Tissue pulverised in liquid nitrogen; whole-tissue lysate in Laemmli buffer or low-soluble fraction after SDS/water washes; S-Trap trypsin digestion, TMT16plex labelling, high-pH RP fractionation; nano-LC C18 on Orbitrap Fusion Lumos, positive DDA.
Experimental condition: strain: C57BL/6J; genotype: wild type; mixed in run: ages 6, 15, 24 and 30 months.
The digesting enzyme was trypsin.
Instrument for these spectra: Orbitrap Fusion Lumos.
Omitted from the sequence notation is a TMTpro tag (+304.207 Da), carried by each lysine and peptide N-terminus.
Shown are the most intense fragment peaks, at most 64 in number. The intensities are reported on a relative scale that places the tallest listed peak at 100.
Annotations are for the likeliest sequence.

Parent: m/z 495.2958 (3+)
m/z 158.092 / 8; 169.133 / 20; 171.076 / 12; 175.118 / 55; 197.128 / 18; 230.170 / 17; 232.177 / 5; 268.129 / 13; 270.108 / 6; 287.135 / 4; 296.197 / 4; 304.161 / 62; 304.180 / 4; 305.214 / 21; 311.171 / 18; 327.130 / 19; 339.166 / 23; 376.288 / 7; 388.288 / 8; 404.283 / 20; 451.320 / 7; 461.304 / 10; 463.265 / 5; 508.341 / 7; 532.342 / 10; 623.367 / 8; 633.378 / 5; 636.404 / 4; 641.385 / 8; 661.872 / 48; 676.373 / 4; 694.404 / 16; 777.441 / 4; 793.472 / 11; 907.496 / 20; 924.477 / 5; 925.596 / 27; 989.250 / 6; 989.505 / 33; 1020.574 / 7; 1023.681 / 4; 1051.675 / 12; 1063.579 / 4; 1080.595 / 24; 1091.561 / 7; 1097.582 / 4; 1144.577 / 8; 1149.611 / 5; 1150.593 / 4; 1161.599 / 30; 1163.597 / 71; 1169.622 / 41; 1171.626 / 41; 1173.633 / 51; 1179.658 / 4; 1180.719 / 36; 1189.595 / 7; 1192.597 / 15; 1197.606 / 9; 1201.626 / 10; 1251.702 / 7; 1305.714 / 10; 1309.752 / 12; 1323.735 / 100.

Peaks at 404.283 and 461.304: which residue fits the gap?
A residue mass of 57.021, that of glycine (G), matches the observed gap of 57.021.

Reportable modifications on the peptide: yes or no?
No modifications to list.

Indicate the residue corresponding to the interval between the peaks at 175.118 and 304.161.
Gap: 129.043 | Match: glutamate (E) | Residue mass: 129.043

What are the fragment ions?
y1-NH3: 158.092
y1: 175.118
y2-NH3: 287.135
y2: 304.161
intact tag: 305.214
a1: 376.288
b1: 404.283
b2: 461.304
b3: 532.342
a5: 1023.681
b5: 1051.675
y7-NH3: 1063.579
y7: 1080.595
b6: 1180.719
b7: 1309.752

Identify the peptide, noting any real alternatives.
  VGASKEER | 0.98

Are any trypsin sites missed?
No cut occurred after K5, so the count is 1.

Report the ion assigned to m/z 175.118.
m/z 175.118 is identified as y1, representing the last residue (R), charge 1+.

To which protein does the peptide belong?
Telethonin (Tcap, O70548), residues 99 to 106 (other genes whose proteins hold it: 1).